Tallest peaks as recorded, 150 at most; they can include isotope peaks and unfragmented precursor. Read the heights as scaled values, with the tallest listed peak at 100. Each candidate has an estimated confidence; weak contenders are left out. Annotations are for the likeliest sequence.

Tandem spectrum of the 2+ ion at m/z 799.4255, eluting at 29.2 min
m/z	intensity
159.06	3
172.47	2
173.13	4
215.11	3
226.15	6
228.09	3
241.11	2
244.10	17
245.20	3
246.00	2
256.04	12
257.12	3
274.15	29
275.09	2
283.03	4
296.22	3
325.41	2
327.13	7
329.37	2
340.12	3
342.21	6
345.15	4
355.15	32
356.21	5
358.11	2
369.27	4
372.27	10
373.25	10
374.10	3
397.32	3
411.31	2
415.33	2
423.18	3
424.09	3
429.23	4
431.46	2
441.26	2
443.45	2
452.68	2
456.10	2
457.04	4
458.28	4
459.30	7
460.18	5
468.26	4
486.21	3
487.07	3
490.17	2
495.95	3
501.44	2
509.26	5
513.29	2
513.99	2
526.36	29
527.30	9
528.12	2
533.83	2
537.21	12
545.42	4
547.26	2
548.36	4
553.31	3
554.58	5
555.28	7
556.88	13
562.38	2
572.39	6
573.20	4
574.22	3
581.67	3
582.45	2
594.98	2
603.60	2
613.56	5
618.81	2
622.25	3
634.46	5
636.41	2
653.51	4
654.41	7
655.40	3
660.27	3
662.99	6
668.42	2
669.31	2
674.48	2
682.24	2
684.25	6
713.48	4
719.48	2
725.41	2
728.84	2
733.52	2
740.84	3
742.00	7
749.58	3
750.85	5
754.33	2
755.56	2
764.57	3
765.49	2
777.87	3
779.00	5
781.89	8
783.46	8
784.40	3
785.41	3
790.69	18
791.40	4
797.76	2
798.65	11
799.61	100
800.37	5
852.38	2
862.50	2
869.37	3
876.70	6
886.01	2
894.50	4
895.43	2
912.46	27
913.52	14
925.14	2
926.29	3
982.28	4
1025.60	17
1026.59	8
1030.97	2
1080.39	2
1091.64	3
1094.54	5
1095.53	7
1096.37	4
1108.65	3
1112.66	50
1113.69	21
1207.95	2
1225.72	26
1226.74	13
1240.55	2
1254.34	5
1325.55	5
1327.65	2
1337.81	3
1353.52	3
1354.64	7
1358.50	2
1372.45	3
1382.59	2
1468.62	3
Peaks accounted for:
- 244.10: y2 +PK
- 429.23: y4 +AN
- 526.36: y5 +P
- 654.41: y6 +K
- 783.46: y7 +E
- 912.46: y8 +E
- 457.04: y8^2
- 1025.60: y9 +I
- 1112.66: y10 +S
- 556.88: y10^2
- 1225.72: y11 +L
- 613.56: y11^2
- 662.99: y12^2 +V
- 742.00: y14^2 +GT
- 173.13: b2 +DG
- 274.15: b3 +T
- 373.25: b4 +V
- 486.21: b5 +L
- 1354.64: b13
- 226.15: y2-H2O
- 411.31: y4-H2O
- 509.26: y5-NH3
- 636.41: y6-H2O
- 894.50: y8-H2O
- 256.04: b3-H2O
- 355.15: b4-H2O
- 468.26: b5-H2O
- 555.28: b6-H2O
- 668.42: b7-H2O
- 345.15: a4
- 545.42: a6
- 790.69: prec-H2O^2
- 356.21: b4-H2O isotope
- 374.10: b4 isotope
- 527.30: y5 isotope
- 655.40: y6 isotope
- 784.40: y7 isotope
- 913.52: y8 isotope
- 1026.59: y9 isotope
- 1113.69: y10 isotope
- 1226.74: y11 isotope
Likeliest peptide: DGTVLSIEEKPANPK
Conf.: high
Mods: none
Formula: C69H116N18O25
Mass error: +0.3 ppm
Bonds covered: 12 of 14
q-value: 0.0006

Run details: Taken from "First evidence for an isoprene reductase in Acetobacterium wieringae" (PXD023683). Experimental condition: organism: enrichment culture (Acetobacterium wieringae and Comamonas sp.); material: cells; medium: H2/bicarbonate minimal medium; treatment: isoprene; time: 10 days. The sample was digested using trypsin. Spectra from Orbitrap Fusion Lumos, fragmentation method HCD. Fragments were measured at unit resolution, so match them within 0.5 m/z.